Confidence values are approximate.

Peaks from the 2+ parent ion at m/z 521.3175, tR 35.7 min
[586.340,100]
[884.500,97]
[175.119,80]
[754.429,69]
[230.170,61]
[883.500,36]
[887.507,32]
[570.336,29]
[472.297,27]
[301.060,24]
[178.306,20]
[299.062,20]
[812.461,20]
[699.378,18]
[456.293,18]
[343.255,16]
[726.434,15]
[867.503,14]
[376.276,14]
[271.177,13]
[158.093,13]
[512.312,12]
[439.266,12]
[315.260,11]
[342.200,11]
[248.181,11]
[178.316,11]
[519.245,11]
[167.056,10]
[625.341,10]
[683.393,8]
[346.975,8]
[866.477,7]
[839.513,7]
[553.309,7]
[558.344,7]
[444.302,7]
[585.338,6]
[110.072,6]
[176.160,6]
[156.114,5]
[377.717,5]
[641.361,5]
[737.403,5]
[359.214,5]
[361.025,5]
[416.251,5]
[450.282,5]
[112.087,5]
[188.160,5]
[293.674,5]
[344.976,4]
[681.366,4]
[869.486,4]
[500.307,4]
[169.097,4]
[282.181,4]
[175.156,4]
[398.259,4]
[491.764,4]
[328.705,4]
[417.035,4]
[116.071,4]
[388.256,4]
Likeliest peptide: (tmt)-LENPALR 0.99
Modified residues: a TMT 6/10/11-plex tag on the N-terminus; Theoretical neutral mass: 1040.6181 Da; Precursor mass error: +2.2 ppm; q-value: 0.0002; Order taken from the database: none
Explained peaks: [(112.09, "immonium R-NH3"), (158.09, "y1-NH3"), (169.10, "internal-PA"), (175.12, "y1"), (230.17, "whole tag"), (271.18, "y2-NH3"), (282.18, "internal-PAL"), (315.26, "a1"), (343.26, "b1"), (439.27, "y4-NH3"), (444.30, "a2"), (456.29, "y4"), (472.30, "b2"), (512.31, "parent-H2O²⁺"), (553.31, "y5-NH3"), (558.34, "a3"), (570.34, "y5"), (586.34, "b3"), (681.37, "y6-H2O"), (683.39, "b4"), (699.38, "y6"), (726.43, "a5"), (737.40, "b5-NH3"), (754.43, "b5")]

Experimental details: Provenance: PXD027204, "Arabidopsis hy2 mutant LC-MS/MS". Species: Arabidopsis thaliana. Conditions of this sample: strain: Col-4; material: seedlings; genotype: wild type; medium: half-strength Murashige and Skoog, 1% sucrose, agar; fraction: 5. Digestion of the proteins employed trypsin. The mass spectrometer used was Orbitrap Fusion Lumos, with HCD as the fragmentation method.